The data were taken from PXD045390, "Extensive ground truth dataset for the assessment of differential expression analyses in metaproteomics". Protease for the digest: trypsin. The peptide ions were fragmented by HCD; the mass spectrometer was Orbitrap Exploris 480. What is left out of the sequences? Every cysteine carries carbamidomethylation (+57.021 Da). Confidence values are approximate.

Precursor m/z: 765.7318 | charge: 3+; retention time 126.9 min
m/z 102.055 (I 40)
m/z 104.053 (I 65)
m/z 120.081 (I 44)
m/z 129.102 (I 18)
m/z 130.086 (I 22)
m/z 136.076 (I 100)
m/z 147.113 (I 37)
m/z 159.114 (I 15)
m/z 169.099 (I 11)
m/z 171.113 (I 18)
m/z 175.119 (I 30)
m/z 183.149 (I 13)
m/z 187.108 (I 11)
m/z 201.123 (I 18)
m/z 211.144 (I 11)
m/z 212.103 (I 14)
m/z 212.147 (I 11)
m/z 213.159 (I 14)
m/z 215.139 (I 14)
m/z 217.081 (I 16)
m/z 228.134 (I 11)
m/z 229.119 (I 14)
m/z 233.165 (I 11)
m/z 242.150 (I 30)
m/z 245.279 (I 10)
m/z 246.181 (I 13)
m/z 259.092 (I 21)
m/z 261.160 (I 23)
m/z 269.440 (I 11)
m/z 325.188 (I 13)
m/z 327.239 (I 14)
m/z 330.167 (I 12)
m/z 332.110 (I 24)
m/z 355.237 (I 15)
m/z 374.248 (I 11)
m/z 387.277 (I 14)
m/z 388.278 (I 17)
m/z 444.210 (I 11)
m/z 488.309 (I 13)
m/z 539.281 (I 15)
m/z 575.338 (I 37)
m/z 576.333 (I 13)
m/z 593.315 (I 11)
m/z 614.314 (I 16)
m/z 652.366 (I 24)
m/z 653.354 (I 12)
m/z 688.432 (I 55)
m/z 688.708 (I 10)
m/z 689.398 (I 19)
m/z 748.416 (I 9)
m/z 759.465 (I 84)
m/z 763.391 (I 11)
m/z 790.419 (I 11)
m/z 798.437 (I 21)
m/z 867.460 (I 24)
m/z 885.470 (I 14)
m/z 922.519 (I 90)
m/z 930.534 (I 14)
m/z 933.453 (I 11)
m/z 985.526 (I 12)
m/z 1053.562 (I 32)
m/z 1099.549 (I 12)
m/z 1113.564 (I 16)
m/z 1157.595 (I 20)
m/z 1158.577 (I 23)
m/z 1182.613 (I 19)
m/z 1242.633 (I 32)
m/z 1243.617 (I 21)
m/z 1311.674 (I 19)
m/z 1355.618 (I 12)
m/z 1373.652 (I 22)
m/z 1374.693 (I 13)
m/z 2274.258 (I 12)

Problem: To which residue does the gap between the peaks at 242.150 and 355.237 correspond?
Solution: The spacing comes out at 113.087. That corresponds to leucine or isoleucine (L/I), residue mass 113.084.

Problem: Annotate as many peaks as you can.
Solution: imm. E 102.055 | imm. M 104.053 | y1-H2O 129.102 | y1-NH3 130.086 | imm. Y 136.076 | y1 147.113 | internal SV-CO 159.114 | internal SV-H2O 169.099 | b2 171.113 | internal SV 187.108 | internal IS 201.123 | internal LV 213.159 | internal SE 217.081 | internal DL 229.119 | b3 242.150 | y2 246.181 | internal EE 259.092 | a4 327.239 | internal LSE 330.167 | b4 355.237 | y4 488.309 | y5 575.338 | b7 614.314 | y6 688.432 | y7 759.465 | b9 798.437 | b10-H2O 867.460 | b10 885.470 | y8 922.519 | y9 1053.562 | b12 1113.564 | y10 1182.613 | b13 1242.633 | y11 1311.674 | b14 1373.652

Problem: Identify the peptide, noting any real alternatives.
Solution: IGAISGDLASVEEMYALSELVK
Match probability: 99%
Other possibilities: none found

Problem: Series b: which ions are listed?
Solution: b2, b3, b4, b7, b9, b10, b12, b13 and b14.

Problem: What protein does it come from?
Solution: NADH-quinone oxidoreductase (nqo3, Q1MIK8, Rhizobium johnstonii), residues 316 to 337; number of other genes with the same peptide: 4.